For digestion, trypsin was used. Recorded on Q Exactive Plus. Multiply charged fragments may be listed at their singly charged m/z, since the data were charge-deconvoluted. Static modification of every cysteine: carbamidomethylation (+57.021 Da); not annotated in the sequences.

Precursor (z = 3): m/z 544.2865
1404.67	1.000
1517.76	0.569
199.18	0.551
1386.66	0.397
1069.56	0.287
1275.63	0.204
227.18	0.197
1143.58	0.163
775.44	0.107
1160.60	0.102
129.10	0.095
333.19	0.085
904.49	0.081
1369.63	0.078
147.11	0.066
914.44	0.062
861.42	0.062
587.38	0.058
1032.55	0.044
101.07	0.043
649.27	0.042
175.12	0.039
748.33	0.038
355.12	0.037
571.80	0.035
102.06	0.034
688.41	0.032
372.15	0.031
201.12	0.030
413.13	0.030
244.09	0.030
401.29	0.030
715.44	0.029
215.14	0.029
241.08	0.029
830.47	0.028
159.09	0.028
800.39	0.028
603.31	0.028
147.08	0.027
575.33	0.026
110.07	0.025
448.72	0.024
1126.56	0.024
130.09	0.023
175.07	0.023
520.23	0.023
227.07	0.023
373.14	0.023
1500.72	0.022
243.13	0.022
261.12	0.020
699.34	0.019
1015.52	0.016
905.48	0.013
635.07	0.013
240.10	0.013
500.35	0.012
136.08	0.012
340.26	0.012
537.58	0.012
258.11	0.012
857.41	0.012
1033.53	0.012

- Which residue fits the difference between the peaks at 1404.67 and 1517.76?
  The two peaks differ by 113.09; this matches leucine or isoleucine (L/I), residue mass 113.08.

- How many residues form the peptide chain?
  13 residues long.

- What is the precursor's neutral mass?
  That works out to 1629.838 Da: (m/z − 1.00728) × 3.

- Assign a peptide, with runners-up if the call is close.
  IIEDQQESLNKWK, 0.99

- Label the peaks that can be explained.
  {"y1": 147.11, "y2": 333.19, "y4": 575.33, "y5": 688.41, "y6": 775.44, "y7": 904.49, "y8": 1032.55, "y9": 1160.60, "y10": 1275.63, "y11": 1404.67, "y12": 1517.76, "b2": 227.18, "y1-H2O": 129.10, "y1-NH3": 130.09, "y8-NH3": 1015.52, "y9-NH3": 1143.58, "y9-H2O(2+)": 571.80, "y11-H2O": 1386.66, "y12-NH3": 1500.72, "a2": 199.18, "internal SL": 201.12, "internal IE-CO": 215.14, "internal QE-H2O": 240.10, "internal IE": 243.13, "internal DQ": 244.09, "internal QE": 258.11, "internal EDQ-H2O": 355.12, "internal DQQ": 372.15, "internal EDQ": 373.14, "imm. Q": 101.07, "imm. E": 102.06, "imm. W": 159.09}

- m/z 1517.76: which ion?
  m/z 1517.76 corresponds to y12, i.e. the last 12 residues (IEDQQESLNKWK), charge 1+.

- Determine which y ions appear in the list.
  y1, y2, y4, y5, y6, y7, y8, y9, y10, y11 and y12.

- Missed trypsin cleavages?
  n = 1; after K11.